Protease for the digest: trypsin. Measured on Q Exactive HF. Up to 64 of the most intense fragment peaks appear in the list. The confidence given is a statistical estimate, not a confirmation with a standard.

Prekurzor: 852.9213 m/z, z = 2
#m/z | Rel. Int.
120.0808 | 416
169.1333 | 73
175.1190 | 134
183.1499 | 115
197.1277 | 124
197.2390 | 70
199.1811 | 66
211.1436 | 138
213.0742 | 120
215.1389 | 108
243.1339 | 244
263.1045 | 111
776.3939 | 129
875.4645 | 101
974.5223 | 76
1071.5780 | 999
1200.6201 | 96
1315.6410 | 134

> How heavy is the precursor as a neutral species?
1703.828 Da, i.e. (m/z − 1.00728) × 2.

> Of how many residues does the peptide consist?
The peptide is 15 residues long.

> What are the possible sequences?
1) ELFDEPVVNEIASSR: 90%

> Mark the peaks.
120.0808 immonium F; 169.1333 internal PV-28; 175.1190 y1; 197.1277 internal PV; 215.1389 a2; 243.1339 b2; 263.1045 internal FD; 776.3939 y7; 875.4645 y8; 974.5223 y9; 1071.5780 y10; 1200.6201 y11; 1315.6410 y12

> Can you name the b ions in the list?
b2.